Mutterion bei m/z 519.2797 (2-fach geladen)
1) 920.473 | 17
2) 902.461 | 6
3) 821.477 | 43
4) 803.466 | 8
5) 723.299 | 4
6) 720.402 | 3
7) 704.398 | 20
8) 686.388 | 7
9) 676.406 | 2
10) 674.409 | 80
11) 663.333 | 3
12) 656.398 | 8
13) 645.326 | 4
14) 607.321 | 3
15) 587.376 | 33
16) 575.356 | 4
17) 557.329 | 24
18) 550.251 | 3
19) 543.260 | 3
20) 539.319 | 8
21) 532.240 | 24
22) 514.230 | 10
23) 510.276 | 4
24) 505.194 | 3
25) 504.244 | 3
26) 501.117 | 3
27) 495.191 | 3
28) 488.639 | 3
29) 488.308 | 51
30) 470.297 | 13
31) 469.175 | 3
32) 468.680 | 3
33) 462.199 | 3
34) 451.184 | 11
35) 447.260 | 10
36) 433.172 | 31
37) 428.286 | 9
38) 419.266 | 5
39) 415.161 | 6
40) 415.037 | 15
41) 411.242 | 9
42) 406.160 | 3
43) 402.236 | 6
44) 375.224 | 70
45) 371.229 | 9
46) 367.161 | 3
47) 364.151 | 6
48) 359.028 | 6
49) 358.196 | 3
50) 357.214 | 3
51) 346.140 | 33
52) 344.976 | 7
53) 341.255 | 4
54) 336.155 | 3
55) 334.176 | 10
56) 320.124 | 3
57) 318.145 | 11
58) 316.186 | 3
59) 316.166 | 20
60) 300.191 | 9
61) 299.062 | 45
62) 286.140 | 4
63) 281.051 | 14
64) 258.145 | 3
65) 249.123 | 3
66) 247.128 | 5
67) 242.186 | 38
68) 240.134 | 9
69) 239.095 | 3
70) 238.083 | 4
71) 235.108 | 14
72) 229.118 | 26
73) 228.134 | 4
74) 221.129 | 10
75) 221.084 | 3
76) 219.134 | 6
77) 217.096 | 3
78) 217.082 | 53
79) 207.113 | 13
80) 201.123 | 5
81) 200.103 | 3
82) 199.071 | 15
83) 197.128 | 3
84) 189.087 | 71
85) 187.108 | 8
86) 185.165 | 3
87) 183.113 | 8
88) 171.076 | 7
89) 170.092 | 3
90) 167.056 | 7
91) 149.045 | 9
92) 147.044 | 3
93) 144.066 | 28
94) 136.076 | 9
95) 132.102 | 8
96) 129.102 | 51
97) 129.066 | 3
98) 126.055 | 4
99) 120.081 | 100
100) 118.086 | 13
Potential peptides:
1. DTFSVIKEV (confident)
Mods: none
Monoisotopic mass: 1036.5441 Da
Share of listed intensity explained: 69%
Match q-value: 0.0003
Source protein: von Willebrand factor A domain-containing protein 5A (VWA5A, O00534)
Measured neutral mass: 1036.545 Da
Order taken from the database: D1-T2
Ions assigned: y1 (118.086), y2 (247.128), y3 (375.224), y4 (488.308), y5 (587.376), y6 (674.409), y7 (821.477), y7++ (411.242), b2 (217.082), b3 (364.151), b4 (451.184), b5 (550.251), b6 (663.333), b8 (920.473), y2-H2O (229.118), y3-H2O (357.214), y3-NH3 (358.196), y4-H2O (470.297), y6-H2O (656.398), y7-H2O (803.466), y7-H2O++ (402.236), b2-H2O (199.071), b3-H2O (346.140), b4-H2O (433.172), b5-H2O (532.240), b6-H2O (645.326), b8-H2O (902.461), a2 (189.087), a3 (336.155), p-H2O++ (510.276), int SV (187.108), int FS-CO (207.113), int FS-H2O (217.096), int TF-CO (221.129), int FS (235.108), int KE-H2O (240.134), int IK (242.186), int TF (249.123), int KE (258.145), int SVI (300.191), int FSV-H2O (316.166), int FSV (334.176), int VIK (341.255), int IKE (371.229), int SVIK (428.286), int FSVI (447.260), Imm-F (120.081)

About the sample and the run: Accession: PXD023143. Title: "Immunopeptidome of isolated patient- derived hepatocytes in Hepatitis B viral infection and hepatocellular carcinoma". The sample was prepared from Homo sapiens. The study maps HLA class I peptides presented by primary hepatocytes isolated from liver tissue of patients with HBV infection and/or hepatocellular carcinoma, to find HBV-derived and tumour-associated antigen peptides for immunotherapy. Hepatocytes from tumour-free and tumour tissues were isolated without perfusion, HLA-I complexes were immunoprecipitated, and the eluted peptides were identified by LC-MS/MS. The sample: extract: HLA-I bound peptides (immunoprecipitation). The peptides were not produced by a protease digestion step. The fragmentation method was HCD, and the measurements were made on Orbitrap Fusion Lumos.